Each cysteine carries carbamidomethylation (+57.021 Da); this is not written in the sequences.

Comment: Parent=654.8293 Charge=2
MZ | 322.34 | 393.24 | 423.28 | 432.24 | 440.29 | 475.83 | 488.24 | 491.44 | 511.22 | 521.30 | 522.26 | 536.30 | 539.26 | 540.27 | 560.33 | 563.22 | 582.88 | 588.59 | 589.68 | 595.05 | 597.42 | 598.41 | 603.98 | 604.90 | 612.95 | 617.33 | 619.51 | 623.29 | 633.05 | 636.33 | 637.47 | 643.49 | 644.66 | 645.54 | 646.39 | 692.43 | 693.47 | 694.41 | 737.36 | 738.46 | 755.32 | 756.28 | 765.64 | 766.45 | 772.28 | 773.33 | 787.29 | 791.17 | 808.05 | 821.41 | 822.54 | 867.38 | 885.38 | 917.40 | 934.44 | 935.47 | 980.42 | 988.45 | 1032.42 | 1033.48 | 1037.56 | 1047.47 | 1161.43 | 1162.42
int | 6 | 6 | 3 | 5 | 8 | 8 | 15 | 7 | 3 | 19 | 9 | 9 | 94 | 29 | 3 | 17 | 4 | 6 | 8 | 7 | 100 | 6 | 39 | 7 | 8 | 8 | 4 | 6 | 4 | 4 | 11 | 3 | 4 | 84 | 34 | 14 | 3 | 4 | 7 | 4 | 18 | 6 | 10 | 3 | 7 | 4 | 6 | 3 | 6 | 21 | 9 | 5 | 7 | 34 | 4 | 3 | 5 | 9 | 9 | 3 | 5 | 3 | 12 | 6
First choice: DRTDEGIFISR, secure, 99%
Modifications: none | Elemental formula: C55H89N17O20 | Mass error: -2.2 ppm | Matched intensity: 36% | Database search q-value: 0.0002 | Source protein: Protein lap4 (CGI_10025025, K1QIL3) | Location: 1325-1335 | Precursor neutral mass: 1307.644 Da
Matched peaks: 488.24 b4, 597.42 y10^2, 645.54 p-H2O^2, 692.43 y6, 693.47 y6 iso1, 787.29 b7, 821.41 y7, 822.54 y7 iso1, 917.40 b8-NH3, 934.44 b8, 1037.56 y9, 1047.47 b9

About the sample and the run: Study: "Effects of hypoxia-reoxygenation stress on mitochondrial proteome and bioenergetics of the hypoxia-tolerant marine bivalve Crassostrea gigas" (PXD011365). Sample origin: Magallana gigas. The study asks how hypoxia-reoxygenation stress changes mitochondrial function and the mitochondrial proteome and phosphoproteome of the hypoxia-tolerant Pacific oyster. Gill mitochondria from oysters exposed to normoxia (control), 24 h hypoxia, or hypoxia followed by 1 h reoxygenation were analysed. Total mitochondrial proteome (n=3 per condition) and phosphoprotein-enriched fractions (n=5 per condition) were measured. Conditions of this sample: material: gill mitochondria; extract: phosphoprotein-enriched mitochondrial proteins. The proteins had been digested by trypsin. The fragment scans are low resolution (about ±0.5 m/z).